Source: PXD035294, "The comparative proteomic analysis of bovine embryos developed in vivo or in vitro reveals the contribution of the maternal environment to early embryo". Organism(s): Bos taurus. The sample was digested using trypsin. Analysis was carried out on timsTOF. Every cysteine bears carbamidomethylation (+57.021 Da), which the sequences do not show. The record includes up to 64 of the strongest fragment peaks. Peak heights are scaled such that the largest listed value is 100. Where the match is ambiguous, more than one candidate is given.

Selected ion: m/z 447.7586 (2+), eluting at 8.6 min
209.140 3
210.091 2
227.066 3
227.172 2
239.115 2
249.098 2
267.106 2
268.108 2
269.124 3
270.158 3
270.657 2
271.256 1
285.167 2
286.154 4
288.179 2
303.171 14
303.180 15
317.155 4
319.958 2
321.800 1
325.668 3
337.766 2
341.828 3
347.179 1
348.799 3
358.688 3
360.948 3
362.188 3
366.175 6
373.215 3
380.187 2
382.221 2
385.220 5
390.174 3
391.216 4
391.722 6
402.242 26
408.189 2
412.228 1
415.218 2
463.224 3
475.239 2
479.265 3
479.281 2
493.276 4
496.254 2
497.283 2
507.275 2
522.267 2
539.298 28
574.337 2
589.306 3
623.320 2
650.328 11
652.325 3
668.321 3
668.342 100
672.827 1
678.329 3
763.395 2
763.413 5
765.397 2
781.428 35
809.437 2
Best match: IIEHNIR [very likely, 95%]
Modifications: none
Molecular formula: C39H67N13O11
Monoisotopic mass: 893.5083 Da
Precursor error: -6.3 ppm
Share of listed intensity explained: 64%
Backbone bonds with an ion: 4 of 6
From protein: Protein polybromo-1 (PBRM1, A0A3Q1LHD2)
Location: 584-590
Observed mass: 893.503 Da
Stretches of unproven order: N5-R7
Explained peaks:
209.140 3 none
210.091 2 none
227.066 3 none
227.172 2 b2
239.115 2 none
249.098 2 internal-EH-H2O
267.106 2 internal-EH
268.108 2 none
269.124 3 none
270.158 3 y4^2
270.657 2 none
271.256 1 none
285.167 2 none
286.154 4 none
288.179 2 none
303.171 14 none
303.180 15 none
317.155 4 none
319.958 2 none
321.800 1 none
325.668 3 y5-H2O^2
337.766 2 none
341.828 3 none
347.179 1 none
348.799 3 none
358.688 3 none
360.948 3 none
362.188 3 none
366.175 6 none
373.215 3 none
380.187 2 internal-IEH
382.221 2 y6-H2O^2
385.220 5 y3-NH3
390.174 3 none
391.216 4 y6^2
391.722 6 none
402.242 26 y3
408.189 2 none
412.228 1 none
415.218 2 none
463.224 3 none
475.239 2 none
479.265 3 none
479.281 2 none
493.276 4 b4
496.254 2 none
497.283 2 none
507.275 2 none
522.267 2 y4-NH3
539.298 28 y4
574.337 2 none
589.306 3 b5-H2O
623.320 2 none
650.328 11 y5-H2O
652.325 3 none
668.321 3 none
668.342 100 y5
672.827 1 none
678.329 3 none
763.395 2 none
763.413 5 y6-H2O
765.397 2 none
781.428 35 y6
809.437 2 none